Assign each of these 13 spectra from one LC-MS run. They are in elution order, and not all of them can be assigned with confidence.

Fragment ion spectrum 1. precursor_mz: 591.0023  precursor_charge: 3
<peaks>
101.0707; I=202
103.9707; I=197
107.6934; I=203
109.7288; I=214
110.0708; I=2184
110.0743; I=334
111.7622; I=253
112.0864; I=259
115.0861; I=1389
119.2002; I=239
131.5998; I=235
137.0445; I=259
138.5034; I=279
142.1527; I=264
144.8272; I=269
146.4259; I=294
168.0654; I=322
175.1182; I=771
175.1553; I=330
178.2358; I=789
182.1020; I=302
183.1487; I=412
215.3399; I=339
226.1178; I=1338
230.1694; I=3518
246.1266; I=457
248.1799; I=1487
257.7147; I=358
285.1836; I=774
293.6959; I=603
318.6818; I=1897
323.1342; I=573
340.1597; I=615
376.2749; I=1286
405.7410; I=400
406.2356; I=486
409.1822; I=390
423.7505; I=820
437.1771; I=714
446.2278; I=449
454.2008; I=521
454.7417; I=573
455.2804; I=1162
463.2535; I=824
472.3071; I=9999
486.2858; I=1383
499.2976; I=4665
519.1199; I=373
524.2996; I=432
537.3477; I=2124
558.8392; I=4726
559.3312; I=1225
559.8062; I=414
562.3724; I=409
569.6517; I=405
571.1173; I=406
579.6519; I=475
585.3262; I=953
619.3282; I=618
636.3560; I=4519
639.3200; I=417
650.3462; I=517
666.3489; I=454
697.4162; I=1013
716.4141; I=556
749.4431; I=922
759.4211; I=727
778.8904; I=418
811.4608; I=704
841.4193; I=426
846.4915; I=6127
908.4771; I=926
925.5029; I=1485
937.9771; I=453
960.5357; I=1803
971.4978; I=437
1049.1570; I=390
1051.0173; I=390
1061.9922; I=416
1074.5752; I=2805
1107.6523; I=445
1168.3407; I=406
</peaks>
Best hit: K(tmt)NPQNNPIHPNLR
Conf.: confident
Not ruled out: n/a
Chemical formula: C74[13C]4H128N25[15N]O21; Calculated mass: 1769.9852 Da; Backbone bonds with an ion: 9 of 12; Taxon: Felis catus
Peak identities: b2 = 472.3071, y7 = 846.4915, y4 = 499.2976, y5 = 636.3560, whole tag = 230.1694, y9 = 1074.5752, immonium H = 110.0708, y5++ = 318.6818, y8 = 960.5357, b6 = 925.5029, PQ internal = 226.1178, b2-NH3 = 455.2804, b4 = 697.4162, precursor-NH3+++ = 585.3262, b6-NH3 = 908.4771, y6 = 749.4431, b6++ = 463.2535, y7++ = 423.7505, b3++ = 285.1836, y1 = 175.1182, b5 = 811.4608, y5-NH3 = 619.3282, NPQ internal = 340.1597, b6-NH3++ = 454.7417, NPQN internal = 454.2008, y11++ = 650.3462, b5++ = 406.2356, b8-NH3++ = 559.8062, immonium R-NH3 = 112.0864, immonium Q = 101.0707

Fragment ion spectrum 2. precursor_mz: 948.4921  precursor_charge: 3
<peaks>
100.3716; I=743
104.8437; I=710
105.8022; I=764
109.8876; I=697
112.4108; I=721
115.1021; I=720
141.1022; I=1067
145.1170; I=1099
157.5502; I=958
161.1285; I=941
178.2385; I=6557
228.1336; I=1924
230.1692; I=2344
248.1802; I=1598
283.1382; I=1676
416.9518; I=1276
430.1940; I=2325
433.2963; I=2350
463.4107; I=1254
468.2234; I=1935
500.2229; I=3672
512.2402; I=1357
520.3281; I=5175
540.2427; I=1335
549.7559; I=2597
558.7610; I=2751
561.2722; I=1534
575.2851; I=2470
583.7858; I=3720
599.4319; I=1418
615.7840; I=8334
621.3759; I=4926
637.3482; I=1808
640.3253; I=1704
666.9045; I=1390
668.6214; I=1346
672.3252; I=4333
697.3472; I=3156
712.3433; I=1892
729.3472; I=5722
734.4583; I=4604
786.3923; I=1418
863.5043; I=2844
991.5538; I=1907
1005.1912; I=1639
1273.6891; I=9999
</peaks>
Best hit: (tmt)-YC(cam)LFGNNVTLASK(tmt)FESGSHPR selected as M+1
Conf.: doubtful
Not ruled out: (tmt)-YC(cam)LFGN(deam)NVTLASK(tmt)FESGSHPR, doubtful; (tmt)-YC(cam)LFGNN(deam)VTLASK(tmt)FESGSHPR, doubtful
Peak identities for the first candidate: y9 = 1273.6891, whole tag = 230.1692, y9++ = 637.3482, y6 = 640.3253

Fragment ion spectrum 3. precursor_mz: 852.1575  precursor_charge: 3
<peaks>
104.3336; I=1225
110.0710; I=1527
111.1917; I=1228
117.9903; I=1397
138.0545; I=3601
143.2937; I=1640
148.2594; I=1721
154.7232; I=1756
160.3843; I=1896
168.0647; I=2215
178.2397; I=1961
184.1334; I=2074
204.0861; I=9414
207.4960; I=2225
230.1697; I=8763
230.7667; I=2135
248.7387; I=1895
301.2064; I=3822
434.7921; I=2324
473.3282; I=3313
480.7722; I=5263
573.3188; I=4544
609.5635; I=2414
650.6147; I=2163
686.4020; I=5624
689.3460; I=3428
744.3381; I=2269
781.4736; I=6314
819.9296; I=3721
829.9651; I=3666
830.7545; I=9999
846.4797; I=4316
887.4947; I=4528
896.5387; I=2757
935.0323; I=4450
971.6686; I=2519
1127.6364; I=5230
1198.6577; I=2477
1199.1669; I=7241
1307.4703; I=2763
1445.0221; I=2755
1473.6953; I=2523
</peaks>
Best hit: (tmt)-AQGSLPLPN(deam)PSRPVEPPNPK(tmt)
Conf.: tentative
Not ruled out: (tmt)-AQGSLPLPNPSRPVEPPNPK(tmt) selected as M+1, doubtful
Taxon: Felis catus
Peak identities for the first candidate: whole tag = 230.1697, y5 = 781.4736, b5 = 686.4020, y19++ = 1127.6364, b4 = 573.3188, b15++ = 887.4947, y15++ = 935.0323, precursor-NH3+++ = 846.4797, b1 = 301.2064, y13++ = 829.9651, y2 = 473.3282, b7 = 896.5387

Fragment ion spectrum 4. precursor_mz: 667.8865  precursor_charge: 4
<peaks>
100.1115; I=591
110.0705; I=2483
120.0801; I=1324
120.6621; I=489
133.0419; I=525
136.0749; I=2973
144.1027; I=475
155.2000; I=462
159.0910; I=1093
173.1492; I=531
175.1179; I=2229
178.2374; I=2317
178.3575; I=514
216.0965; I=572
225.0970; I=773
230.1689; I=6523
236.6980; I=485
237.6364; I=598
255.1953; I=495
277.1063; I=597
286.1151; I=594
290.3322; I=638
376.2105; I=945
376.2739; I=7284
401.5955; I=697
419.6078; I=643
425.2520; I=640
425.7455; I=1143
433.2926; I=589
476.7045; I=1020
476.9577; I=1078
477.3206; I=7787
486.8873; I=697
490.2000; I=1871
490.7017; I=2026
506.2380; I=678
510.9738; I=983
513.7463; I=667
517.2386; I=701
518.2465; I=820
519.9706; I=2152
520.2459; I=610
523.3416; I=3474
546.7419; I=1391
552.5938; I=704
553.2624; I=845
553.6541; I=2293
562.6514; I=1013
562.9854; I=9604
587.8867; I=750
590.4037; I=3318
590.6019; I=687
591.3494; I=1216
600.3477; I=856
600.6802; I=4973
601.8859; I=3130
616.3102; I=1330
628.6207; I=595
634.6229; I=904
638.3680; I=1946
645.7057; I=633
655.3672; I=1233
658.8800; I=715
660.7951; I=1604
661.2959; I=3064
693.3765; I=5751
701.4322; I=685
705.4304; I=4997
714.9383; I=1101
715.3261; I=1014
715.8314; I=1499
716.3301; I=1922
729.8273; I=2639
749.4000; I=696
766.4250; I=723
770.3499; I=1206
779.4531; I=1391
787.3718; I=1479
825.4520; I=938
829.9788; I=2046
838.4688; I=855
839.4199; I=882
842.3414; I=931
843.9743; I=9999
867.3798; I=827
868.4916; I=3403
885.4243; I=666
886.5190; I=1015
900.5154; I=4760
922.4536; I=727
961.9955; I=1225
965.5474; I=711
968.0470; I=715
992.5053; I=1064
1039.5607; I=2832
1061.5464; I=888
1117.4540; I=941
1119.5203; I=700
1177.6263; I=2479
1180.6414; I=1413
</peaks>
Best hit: (tmt)-K(tmt)EK(tmt)EPEEELYDLTK(tmt) selected as M+1
Conf.: confident
Not ruled out: n/a
Chemical formula: C109[13C]16H203N21[15N]4O37; Calculated mass: 2666.5190 Da; Backbone bonds with an ion: 9 of 13; Taxon: Felis catus
Peak identities: b8++ = 843.9743, b8+++ = 562.9854, y2 = 477.3206, y1 = 376.2739, whole tag = 230.1689, b11+++ = 693.3765, y4 = 705.4304, b9+++ = 600.6802, b9++ = 900.5154, y5 = 868.4916, y3 = 590.4037, b4++ = 601.8859, immonium Y = 136.0749, b11++ = 1039.5607, b7+++ = 519.9706, b7++ = 779.4531, y5-H2O++ = 425.7455, b6++ = 714.9383, b6+++ = 476.9577, b4+++ = 401.5955

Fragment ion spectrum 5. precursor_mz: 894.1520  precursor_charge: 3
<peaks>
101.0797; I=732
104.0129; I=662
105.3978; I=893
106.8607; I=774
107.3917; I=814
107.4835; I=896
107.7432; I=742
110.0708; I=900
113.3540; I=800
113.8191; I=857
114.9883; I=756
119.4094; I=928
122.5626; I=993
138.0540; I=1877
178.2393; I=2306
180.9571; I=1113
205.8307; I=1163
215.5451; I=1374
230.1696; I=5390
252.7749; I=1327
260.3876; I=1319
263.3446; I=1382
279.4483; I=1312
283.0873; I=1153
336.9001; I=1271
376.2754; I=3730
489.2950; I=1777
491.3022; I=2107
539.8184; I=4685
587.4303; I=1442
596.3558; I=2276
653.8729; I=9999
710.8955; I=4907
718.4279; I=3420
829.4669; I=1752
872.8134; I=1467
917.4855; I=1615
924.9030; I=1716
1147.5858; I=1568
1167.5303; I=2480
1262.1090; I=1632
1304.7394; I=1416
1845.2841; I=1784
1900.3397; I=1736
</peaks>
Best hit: (tmt)-K(tmt)FNETLN(deam)NIGENEGGIDK(tmt)
Conf.: fairly confident
Not ruled out: n/a
Chemical formula: C108[13C]12H193N26[15N]3O39; Calculated mass: 2679.4324 Da; Backbone bonds with an ion: 11 of 17; Taxon: Felis catus
Peak identities: b7++ = 653.8729, whole tag = 230.1696, b8++ = 710.8955, b5++ = 539.8184, y1 = 376.2754, y5 = 718.4279, b6++ = 596.3558, y2 = 491.3022, b4++ = 489.2950, y6-H2O = 829.4669, b12++ = 917.4855, y9 = 1147.5858, b1 = 587.4303

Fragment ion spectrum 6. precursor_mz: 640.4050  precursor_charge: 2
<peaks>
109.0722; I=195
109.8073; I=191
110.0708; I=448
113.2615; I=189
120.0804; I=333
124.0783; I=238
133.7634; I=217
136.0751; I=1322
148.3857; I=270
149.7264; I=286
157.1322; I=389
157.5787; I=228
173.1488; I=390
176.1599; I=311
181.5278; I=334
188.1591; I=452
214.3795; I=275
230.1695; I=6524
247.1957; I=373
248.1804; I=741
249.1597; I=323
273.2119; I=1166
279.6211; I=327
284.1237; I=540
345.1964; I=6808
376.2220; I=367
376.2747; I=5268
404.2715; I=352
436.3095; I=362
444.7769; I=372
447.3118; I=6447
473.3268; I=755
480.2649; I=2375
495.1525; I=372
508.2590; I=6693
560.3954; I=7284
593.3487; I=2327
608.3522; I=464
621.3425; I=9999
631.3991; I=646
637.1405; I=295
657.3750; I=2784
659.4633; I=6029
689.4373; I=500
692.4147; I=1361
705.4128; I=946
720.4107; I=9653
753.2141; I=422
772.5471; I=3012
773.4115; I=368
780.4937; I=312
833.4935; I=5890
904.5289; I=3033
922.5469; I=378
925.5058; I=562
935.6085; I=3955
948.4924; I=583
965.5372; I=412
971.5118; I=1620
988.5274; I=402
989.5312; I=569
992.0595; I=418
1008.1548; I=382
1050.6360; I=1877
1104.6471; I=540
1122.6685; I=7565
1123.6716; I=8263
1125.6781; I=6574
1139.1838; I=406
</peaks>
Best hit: (tmt)-DYLVLAK(tmt)
Conf.: confident
Not ruled out: n/a
Chemical formula: C55[13C]8H104N10[15N]2O15; Calculated mass: 1278.7953 Da; Backbone bonds with an ion: 6 of 6; Taxon: Felis catus
Peak identities: b3 = 621.3425, b4 = 720.4107, y3 = 560.3954, b1 = 345.1964, b2 = 508.2590, whole tag = 230.1695, y2 = 447.3118, y4 = 659.4633, b5 = 833.4935, y1 = 376.2747, y6 = 935.6085, b6 = 904.5289, y5 = 772.5471, a2 = 480.2649, a3 = 593.3487, a4 = 692.4147, immonium Y = 136.0751, precursor-H2O++ = 631.3991, YLV internal = 376.2220

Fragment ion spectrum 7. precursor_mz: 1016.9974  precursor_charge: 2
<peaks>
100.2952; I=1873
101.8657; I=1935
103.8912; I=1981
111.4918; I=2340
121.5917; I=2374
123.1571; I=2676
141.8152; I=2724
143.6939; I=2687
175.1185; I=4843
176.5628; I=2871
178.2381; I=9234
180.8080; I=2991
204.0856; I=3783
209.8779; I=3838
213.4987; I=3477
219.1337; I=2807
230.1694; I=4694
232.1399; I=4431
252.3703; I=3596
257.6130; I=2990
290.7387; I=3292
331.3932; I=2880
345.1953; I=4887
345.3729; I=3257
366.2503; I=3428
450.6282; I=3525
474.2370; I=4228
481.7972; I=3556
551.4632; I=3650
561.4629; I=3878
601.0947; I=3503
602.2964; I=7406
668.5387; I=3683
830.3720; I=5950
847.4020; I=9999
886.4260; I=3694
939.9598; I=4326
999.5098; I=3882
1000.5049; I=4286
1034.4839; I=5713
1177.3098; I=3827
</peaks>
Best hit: (tmt)-DEAGHFLWPGFGENAR selected as M+1
Conf.: fairly confident
Not ruled out: n/a
Chemical formula: C90[13C]4H131N24[15N]O26; Calculated mass: 2030.9802 Da; Backbone bonds with an ion: 7 of 15; Taxon: Felis catus
Peak identities: y8 = 847.4020, b4 = 602.2964, y8-NH3 = 830.3720, b1 = 345.1953, y1 = 175.1185, whole tag = 230.1694, b7 iso1 = 1000.5049, b2 = 474.2370, b7 = 999.5098, b6 = 886.4260

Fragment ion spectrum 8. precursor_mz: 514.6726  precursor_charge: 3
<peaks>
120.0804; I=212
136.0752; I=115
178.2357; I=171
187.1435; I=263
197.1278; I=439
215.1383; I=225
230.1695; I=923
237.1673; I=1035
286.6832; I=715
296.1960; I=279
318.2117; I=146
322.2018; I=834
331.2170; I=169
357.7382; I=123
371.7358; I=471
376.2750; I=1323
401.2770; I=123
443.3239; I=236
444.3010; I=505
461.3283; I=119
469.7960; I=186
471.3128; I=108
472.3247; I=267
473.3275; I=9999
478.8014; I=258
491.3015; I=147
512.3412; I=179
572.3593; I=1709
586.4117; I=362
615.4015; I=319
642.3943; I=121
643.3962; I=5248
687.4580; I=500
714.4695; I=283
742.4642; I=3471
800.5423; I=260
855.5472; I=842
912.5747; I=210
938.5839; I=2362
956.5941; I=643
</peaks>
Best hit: (tmt)-AATVVARGPLK(tmt) selected as M+1
Conf.: doubtful
Not ruled out: n/a
Peak identities: b6 = 742.4642, b4 = 572.3593, y1 = 376.2750, whole tag = 230.1695, y3 = 586.4117, a6 = 714.4695, y2-NH3 = 472.3247

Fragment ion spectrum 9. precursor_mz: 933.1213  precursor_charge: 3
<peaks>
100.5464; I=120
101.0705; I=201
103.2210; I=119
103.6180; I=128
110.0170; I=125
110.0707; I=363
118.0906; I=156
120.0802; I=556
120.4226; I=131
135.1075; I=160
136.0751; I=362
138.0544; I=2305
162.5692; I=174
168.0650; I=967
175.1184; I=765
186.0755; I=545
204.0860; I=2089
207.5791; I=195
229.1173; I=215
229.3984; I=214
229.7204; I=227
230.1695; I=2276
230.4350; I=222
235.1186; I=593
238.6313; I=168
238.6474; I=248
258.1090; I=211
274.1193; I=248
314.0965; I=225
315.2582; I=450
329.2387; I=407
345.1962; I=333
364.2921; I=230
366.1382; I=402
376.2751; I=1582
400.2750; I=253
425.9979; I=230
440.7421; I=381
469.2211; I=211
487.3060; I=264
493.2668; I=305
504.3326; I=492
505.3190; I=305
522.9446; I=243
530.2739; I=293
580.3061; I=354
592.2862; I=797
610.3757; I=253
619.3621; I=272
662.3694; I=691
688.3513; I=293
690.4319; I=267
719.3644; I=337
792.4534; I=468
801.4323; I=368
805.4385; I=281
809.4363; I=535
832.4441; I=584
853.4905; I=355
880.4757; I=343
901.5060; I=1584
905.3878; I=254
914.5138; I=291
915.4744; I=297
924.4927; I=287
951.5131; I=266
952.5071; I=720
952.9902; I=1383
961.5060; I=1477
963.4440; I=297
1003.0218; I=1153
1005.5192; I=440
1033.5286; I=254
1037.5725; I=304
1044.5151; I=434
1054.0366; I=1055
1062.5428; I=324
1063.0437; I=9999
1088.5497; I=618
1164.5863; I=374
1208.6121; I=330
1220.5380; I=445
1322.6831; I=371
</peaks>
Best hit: (tmt)-VAFDFAAQEM(ox)APHMAEWDQK(tmt) selected as M+1
Conf.: tentative
Not ruled out: (tmt)-VAFDFAAQEMAPHM(ox)AEWDQK(tmt) selected as M+1, tentative
Taxon: Felis catus
Peak identities for the first candidate: whole tag = 230.1695, y1 = 376.2751, b4 = 662.3694, immonium F = 120.0802, b5 = 809.4363, y2 = 504.3326, y6 = 1005.5192, b1 = 329.2387, immonium H = 110.0707, b6 = 880.4757, b9 = 1208.6121, b8-NH3 = 1062.5428, y4 = 805.4385, y3 = 619.3621, b7 = 951.5131, y2-NH3 = 487.3060, b2 = 400.2750, immonium Q = 101.0705

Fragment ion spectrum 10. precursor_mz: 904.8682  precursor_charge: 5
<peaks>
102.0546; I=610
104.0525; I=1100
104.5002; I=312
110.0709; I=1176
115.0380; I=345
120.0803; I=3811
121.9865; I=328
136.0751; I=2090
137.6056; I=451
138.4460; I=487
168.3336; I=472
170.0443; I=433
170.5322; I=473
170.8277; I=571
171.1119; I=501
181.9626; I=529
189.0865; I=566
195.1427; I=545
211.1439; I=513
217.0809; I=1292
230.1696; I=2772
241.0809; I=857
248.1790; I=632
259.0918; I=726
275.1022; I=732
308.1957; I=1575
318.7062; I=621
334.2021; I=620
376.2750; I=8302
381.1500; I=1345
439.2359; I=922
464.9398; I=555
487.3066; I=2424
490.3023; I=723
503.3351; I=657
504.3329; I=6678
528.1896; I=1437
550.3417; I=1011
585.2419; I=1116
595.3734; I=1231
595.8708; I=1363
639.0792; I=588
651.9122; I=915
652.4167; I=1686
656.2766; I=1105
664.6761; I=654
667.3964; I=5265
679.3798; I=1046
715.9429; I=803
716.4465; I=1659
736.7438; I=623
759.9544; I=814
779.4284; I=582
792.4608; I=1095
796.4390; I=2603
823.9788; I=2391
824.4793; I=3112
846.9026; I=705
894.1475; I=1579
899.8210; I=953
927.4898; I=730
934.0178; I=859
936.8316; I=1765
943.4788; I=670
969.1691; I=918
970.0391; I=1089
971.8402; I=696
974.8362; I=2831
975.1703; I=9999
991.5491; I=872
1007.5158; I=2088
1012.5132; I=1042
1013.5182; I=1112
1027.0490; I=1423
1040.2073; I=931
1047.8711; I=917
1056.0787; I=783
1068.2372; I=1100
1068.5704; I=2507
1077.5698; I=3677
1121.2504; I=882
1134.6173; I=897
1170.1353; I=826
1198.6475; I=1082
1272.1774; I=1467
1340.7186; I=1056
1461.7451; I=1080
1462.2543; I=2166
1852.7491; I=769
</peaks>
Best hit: (tmt)-TYQK(tmt)PIIQSEYGADTIAGFHQDPPLMFSEEYQK(tmt) selected as M+1
Conf.: fairly confident
Not ruled out: n/a
Chemical formula: C198[13C]12H315N44[15N]3O61S; Calculated mass: 4518.3026 Da; Backbone bonds with an ion: 14 of 32; Taxon: Felis catus
Peak identities: b22+++ iso1 = 975.1703, y1 = 376.2750, y2 = 504.3329, y3 = 667.3964, immonium F = 120.0803, b15++ = 1077.5698, b10++ iso1 = 824.4793, b22+++ = 974.8362, whole tag = 230.1696, y4 = 796.4390, b15-H2O++ = 1068.5704, y2-NH3 = 487.3066, b10++ = 823.9788, b22++ iso1 = 1462.2543, immonium Y = 136.0751, b7++ iso1 = 652.4167, b8++ iso1 = 716.4465, PPL internal = 308.1957, b14++ = 1027.0490, b6++ iso1 = 595.8708, HQD internal = 381.1500, SE internal = 217.0809, b6++ = 595.3734, immonium H = 110.0709, y6 iso1 = 1013.5182, immonium M = 104.0525, b22++ = 1461.7451, y6 = 1012.5132, PPLM internal = 439.2359, b7++ = 651.9122, b12++ = 934.0178, EE-H2O internal = 241.0809, b8++ = 715.9429, EE internal = 259.0918, b4++ = 490.3023, y3++ = 334.2021, immonium E = 102.0546, SE-CO internal = 189.0865, PI internal = 211.1439

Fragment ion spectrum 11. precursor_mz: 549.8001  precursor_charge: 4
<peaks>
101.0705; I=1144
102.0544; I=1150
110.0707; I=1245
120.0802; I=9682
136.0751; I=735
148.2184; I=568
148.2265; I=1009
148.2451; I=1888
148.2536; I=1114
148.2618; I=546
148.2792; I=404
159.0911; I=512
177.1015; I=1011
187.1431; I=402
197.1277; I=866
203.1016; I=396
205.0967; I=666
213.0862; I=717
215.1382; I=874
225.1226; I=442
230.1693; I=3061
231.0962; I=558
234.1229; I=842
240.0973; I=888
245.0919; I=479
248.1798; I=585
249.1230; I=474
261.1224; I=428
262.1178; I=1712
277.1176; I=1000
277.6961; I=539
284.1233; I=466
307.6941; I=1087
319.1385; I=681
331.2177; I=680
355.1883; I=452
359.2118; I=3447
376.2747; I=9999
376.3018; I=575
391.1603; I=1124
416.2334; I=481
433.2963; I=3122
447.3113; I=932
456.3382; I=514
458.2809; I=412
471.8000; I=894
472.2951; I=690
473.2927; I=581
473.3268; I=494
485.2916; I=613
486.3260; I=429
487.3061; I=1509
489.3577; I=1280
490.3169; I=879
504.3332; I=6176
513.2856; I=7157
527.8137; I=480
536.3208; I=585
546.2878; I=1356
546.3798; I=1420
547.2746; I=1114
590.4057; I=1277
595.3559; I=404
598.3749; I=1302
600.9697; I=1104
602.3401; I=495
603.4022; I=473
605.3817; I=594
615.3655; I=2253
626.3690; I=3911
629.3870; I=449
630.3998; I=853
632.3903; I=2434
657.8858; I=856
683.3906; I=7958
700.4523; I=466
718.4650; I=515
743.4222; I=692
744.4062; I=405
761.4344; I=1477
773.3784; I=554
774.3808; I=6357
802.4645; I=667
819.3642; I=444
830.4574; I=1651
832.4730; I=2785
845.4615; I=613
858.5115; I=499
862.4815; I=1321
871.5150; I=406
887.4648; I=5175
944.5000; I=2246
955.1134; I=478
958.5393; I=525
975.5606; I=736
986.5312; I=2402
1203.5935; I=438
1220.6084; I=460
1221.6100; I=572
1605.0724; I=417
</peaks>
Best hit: (tmt)-EPGLGFNFELTEQQK(tmt) selected as M+1
Conf.: confident
Not ruled out: n/a
Chemical formula: C94[13C]8H157N21[15N]2O30; Calculated mass: 2194.1676 Da; Backbone bonds with an ion: 12 of 14; Taxon: Felis catus
Peak identities: y1 = 376.2747, immonium F = 120.0802, b5 = 683.3906, b3 = 513.2856, y2 = 504.3332, b4 = 626.3690, b1 = 359.2118, whole tag = 230.1693, y3 = 632.3903, y3-NH3 = 615.3655, b7 = 944.5000, FN internal = 262.1178, b6 = 830.4574, y2-NH3 = 487.3061, y4 = 761.4344, y5 = 862.4815, a4 = 598.3749, immonium E = 102.0544, immonium Q = 101.0705, NFE internal = 391.1603, GF-CO internal = 177.1015, FE internal = 277.1176, LT internal = 215.1382, LT-H2O internal = 197.1277, FN-CO internal = 234.1229, y6 = 975.5606, TE-H2O internal = 213.0862, y4-H2O = 743.4222, GFN internal = 319.1385, a1 = 331.2177, a6 = 802.4645, GF internal = 205.0967, y5-NH3 = 845.4615, a3 = 485.2916, b9 iso1 = 1221.6100, TE internal = 231.0962, y6-NH3 = 958.5393, FE-CO internal = 249.1230, b9 = 1220.6084, b9-NH3 = 1203.5935, y2-H2O = 486.3260, y4-NH3 = 744.4062, LT-CO internal = 187.1431, TE-CO internal = 203.1016

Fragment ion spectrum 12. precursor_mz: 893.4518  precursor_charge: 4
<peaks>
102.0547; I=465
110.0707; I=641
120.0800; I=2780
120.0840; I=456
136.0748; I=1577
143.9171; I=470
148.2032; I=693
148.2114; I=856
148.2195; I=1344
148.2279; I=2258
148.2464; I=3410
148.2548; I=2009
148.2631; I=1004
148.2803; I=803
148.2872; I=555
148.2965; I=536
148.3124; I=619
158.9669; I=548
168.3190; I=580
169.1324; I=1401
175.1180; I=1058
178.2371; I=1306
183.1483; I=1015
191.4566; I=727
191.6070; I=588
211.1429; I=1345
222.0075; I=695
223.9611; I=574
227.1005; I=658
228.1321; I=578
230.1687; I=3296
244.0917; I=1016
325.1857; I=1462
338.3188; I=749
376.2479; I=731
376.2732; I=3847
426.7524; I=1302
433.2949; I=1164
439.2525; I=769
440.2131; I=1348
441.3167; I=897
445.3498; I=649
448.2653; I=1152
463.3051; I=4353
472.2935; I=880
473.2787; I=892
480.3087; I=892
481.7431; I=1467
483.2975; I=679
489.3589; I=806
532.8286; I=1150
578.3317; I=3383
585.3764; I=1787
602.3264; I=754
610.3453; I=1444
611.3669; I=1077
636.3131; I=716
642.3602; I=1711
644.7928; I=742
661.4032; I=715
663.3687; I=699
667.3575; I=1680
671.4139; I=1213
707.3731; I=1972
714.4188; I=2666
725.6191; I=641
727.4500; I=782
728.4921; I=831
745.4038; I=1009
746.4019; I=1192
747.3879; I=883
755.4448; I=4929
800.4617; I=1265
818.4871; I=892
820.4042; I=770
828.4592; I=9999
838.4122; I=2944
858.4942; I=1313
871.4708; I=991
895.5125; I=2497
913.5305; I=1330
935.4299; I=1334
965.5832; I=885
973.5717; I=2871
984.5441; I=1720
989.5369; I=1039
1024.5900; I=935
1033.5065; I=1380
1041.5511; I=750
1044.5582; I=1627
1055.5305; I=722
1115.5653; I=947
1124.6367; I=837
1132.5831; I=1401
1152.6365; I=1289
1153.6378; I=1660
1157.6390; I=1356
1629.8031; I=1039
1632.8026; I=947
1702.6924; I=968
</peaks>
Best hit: (tmt)-ELLENPVQPINDLSYFGC(cam)LDSVMEN(deam)SK(tmt)
Conf.: fairly confident
Not ruled out: n/a
Chemical formula: C151[13C]8H250N34[15N]2O52S2; Calculated mass: 3569.7675 Da; Backbone bonds with an ion: 11 of 26; Taxon: Felis catus
Peak identities: b5 = 828.4592, y2 = 463.3051, y1 = 376.2732, y3 = 578.3317, whole tag = 230.1687, y5 = 838.4122, immonium F = 120.0800, b4 = 714.4188, y4 = 707.3731, b3 = 585.3764, b8 iso1 = 1153.6378, immonium Y = 136.0748, PVQ internal = 325.1857, ENPV internal = 440.2131, b8 = 1152.6365, a5 = 800.4617, b7 = 1024.5900, b2 = 472.2935, a8 = 1124.6367, y5-H2O = 820.4042, immonium E = 102.0547

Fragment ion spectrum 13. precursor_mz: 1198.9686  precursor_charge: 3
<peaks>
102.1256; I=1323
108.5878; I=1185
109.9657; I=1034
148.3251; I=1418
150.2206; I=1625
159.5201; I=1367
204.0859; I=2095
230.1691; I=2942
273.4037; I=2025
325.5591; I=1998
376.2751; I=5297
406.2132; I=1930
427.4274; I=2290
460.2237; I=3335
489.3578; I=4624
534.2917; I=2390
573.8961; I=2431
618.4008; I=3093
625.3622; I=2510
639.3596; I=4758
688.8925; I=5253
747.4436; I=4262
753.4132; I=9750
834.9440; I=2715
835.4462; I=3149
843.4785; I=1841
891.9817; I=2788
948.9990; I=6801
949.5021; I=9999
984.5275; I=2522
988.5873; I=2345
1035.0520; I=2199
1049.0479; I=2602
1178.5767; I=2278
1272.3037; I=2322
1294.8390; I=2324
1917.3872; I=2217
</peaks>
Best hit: (tmt)-DDSYK(tmt)PIVEYIDAQFEAYLQEELK(tmt) selected as M+1
Conf.: confident
Not ruled out: n/a
Chemical formula: C157[13C]12H256N31[15N]3O51; Calculated mass: 3592.8797 Da; Backbone bonds with an ion: 13 of 23; Taxon: Felis catus
Peak identities: b12++ iso1 = 949.5021, b9++ = 753.4132, b12++ = 948.9990, y1 = 376.2751, b8++ = 688.8925, b7++ = 639.3596, y2 = 489.3578, y4 = 747.4436, b2 = 460.2237, b10++ iso1 = 835.4462, y3 = 618.4008, whole tag = 230.1691, b10++ = 834.9440, b13++ = 984.5275, b5++ = 534.2917, y6 = 988.5873

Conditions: The sample under study is from Felis catus. Conditions of this sample: material: kidney cortex. Cleavage enzyme: trypsin. The instrument in this experiment was Orbitrap Fusion Lumos.